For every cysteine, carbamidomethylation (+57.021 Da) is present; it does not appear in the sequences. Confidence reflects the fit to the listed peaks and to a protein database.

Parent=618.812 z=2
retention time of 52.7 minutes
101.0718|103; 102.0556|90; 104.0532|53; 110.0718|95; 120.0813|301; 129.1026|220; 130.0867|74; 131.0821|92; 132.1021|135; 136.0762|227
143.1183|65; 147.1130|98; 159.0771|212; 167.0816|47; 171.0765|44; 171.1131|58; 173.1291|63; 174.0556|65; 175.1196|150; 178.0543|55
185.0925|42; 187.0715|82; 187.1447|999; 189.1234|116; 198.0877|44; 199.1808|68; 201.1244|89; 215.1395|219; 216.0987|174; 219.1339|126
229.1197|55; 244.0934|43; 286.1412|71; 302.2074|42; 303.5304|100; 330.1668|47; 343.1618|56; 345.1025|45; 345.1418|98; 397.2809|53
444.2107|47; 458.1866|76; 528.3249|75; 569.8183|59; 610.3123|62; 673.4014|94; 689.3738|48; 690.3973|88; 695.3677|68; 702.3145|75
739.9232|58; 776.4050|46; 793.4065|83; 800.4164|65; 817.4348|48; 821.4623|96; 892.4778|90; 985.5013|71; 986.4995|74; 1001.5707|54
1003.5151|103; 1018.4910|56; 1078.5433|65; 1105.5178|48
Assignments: 132.10 y1 +L | 219.13 y2 +S | 793.41 y6 | 892.48 y7 +V | 1078.54 y9 +GE | 159.08 b2 +TG | 216.10 b3 +G | 345.14 b4 +E | 444.21 b5 +V | 800.42 b8 +KLD | 1018.49 b9 +W[+31.9898] | 1105.52 b10 +S | 201.12 y2-H2O | 1003.52 y8-H2O | 198.09 b3-H2O | 131.08 a2 | 244.09 int(GGE) | 286.14 int(GEV) | 343.16 int(GGEV) | 102.06 immonium E
Candidates: {"TGGEVKLDW[+31.9898]SL": "highly likely, 90%"}
Mods: dioxidation on W9
Formula: C54H85N13O20
Backbone bonds with an ion: 7 of 10
Order not fixed by the main ion series: T1-G2, K6-D8

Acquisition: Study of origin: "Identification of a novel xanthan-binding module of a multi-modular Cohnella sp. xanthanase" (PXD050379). The biological material was derived from Cohnella sp. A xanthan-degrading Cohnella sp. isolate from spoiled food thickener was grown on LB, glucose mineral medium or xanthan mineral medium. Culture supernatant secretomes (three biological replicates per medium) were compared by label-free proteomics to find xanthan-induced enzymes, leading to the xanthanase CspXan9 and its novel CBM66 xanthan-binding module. Recorded for this sample: strain: 56 VKM B-36720; genome: JAZDQE000000000; material: culture supernatant (secretome); extract: in-gel tryptic digest. The proteins had been digested by trypsin. These are HCD spectra acquired on Q Exactive HF.